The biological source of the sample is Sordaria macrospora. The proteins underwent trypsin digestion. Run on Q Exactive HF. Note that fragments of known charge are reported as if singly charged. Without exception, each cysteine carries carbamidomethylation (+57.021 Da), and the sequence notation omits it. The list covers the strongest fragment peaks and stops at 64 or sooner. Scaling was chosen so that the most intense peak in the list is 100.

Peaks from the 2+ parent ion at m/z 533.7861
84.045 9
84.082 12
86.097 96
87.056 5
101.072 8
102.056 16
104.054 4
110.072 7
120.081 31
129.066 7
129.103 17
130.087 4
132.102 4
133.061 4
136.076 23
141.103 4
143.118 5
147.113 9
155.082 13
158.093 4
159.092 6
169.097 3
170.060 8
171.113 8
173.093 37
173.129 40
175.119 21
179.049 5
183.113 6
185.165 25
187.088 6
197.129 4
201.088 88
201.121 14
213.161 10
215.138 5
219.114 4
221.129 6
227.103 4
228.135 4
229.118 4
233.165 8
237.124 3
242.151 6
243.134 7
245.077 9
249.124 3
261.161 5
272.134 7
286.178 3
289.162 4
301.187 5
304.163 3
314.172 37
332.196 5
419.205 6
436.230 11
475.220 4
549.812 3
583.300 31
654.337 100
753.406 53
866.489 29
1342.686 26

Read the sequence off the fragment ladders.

The precursor ion (m/z 533.7861, charge 2+) has a neutral mass of 1065.558 Da.

y series, reading in from the C-terminus, initial value water plus a proton (19.018):
y1 175.119: +156.101 = R
y2 289.162: +114.043 = N
y3 436.230: +147.068 = F
y4 583.300: +147.070 = F
y5 654.337: +71.037 = A
y6 753.406: +99.069 = V
y7 866.489: +113.083 = L/I
Last y ion to whole peptide (MH+): 200.08 = possibly A + E

Here is the b series, read from the N-terminus and starting from a proton (1.007):
b2 201.088: +200.081 = possibly A + E
b3 314.172: +113.084 = L/I

What the steps support is [200.081]LVAFFNR; they leave the rest open. I and L are not distinguished.

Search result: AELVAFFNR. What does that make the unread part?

200.081 = AE (calculated 200.080)
The peptide's calculated mass is 1065.561 Da.

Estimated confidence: confident, 99%
Fragment annotation: 84.045 [imm E-H2O]; 86.097 [imm L/I]; 87.056 [imm N]; 102.056 [imm E]; 120.081 [imm F]; 143.118 [int. VA-CO]; 158.093 [y1-NH3+]; 171.113 [int. VA]; 173.093 [a2+]; 175.119 [y1+]; 185.165 [int. LV-CO]; 201.088 [b2+]; 213.161 [int. LV]; 215.138 [int. EL-CO]; 219.114 [int. AF]; 243.134 [int. EL]; 272.134 [y2-NH3+]; 286.178 [a3+]; 289.162 [y2+]; 314.172 [b3+]; 419.205 [y3-NH3+]; 436.230 [y3+]; 583.300 [y4+]; 654.337 [y5+]; 753.406 [y6+]; 866.489 [y7+]